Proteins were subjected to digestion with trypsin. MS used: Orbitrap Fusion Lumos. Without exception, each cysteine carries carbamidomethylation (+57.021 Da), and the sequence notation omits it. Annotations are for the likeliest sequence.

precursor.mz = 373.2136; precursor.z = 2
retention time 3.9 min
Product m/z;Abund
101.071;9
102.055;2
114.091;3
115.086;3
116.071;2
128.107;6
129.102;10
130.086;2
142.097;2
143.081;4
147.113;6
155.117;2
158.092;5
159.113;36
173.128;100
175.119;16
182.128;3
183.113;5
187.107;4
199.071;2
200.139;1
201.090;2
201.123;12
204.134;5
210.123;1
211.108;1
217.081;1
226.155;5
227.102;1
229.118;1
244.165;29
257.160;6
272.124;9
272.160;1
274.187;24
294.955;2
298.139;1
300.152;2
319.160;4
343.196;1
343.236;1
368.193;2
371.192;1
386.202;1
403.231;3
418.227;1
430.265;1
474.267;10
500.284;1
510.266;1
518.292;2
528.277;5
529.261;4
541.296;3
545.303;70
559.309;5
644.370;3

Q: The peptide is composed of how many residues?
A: It has 7 residues.

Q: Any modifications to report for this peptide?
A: Nope.

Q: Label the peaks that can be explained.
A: [(102.06, "immonium E"), (115.09, "internal-AA-28"), (143.08, "internal-AA"), (158.09, "y1-17"), (173.13, "a2"), (175.12, "y1"), (183.11, "b2-18"), (201.12, "b2"), (211.11, "internal-EV-18"), (229.12, "internal-EV"), (244.17, "a3"), (257.16, "y2-17"), (272.12, "internal-AAE"), (272.16, "b3"), (274.19, "y2"), (343.20, "b4"), (371.19, "internal-VAAE"), (386.20, "y3-17"), (403.23, "y3"), (474.27, "y4"), (528.28, "y5-17"), (545.30, "y5"), (644.37, "y6")]

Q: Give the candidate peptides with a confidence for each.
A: {"TVAAEVR": "99%"}

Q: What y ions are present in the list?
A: y1, y2, y3, y4, y5 and y6.

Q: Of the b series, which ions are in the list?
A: b2, b3 and b4.

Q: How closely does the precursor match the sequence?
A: Theoretical m/z = 373.2138, thus error = -0.5 ppm.